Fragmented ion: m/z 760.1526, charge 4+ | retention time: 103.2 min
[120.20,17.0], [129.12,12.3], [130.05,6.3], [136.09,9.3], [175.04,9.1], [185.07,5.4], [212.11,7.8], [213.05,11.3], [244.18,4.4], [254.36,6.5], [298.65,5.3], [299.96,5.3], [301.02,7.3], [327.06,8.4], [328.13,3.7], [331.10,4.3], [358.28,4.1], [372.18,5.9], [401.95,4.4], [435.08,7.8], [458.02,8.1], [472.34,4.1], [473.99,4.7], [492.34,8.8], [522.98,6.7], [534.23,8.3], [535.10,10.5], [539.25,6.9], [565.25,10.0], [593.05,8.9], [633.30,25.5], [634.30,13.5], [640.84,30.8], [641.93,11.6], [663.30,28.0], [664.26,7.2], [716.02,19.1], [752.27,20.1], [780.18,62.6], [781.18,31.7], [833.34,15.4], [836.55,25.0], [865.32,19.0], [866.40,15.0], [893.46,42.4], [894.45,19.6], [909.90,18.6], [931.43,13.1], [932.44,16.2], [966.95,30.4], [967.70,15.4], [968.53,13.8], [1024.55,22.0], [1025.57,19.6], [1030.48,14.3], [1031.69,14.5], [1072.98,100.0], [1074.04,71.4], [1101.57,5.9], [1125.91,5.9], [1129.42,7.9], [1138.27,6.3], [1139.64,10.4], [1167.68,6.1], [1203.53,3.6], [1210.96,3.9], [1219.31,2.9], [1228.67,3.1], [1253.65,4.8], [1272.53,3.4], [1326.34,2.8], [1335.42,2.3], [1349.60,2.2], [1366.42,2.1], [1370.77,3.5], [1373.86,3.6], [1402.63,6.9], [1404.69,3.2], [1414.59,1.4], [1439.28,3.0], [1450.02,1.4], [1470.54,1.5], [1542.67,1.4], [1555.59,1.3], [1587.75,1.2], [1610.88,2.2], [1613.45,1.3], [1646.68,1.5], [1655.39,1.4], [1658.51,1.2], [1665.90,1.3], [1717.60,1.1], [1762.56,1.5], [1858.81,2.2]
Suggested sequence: RLYEAFLPDNFIRPQTDQAVEVFIR
Assignment confidence: 0.99
Modifications: none | Explained intensity: 51% | Bonds covered: 14 of 24 | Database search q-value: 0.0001 | Neutral mass: 3036.581 Da | Stretches of unproven order: R1-A5, F6-L7, P14-Q15, T16-Q18, A19-V20, F23-I24
What each peak is:
| m/z | ion |
|---|---|
| 1072.98 | y18^2 |
| 780.18 | y13^2 |
| 893.46 | b7 |
| 966.95 | y16^2 |
| 663.30 | y5 |
| 633.30 | b5 |
| 836.55 | y14^2 |
| 1024.55 | y17^2 |
| 752.27 | a6 |
| 894.45 | b7 13C |
| 716.02 | y18^3 |
| 909.90 | y15^2 |
| 120.20 | F immonium |
| 833.34 | y7 |
| 1030.48 | b17-17^2 or b17-18^2 |
| 634.30 | b5 13C |
| 931.43 | b15^2 |
| 129.12 | a1 |
| 136.09 | Y immonium |
| 175.04 | y1 |
| 534.23 | y4 |
| 435.08 | y3 |
| 664.26 | y5 13C |
| 1402.63 | y12 |
| 1203.53 | y20^2 |
| 1349.60 | b11-17 |

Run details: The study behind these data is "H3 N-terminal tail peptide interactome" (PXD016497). Sample origin: Xenopus laevis. Experimental condition: material: egg extract; extract: biotinylated H3.3 N-terminal tail peptide pull-down, streptavidin beads. Proteins were subjected to digestion with trypsin. MS instrument: Orbitrap Fusion | fragmentation: HCD. Fragment tolerance: 0.5 m/z.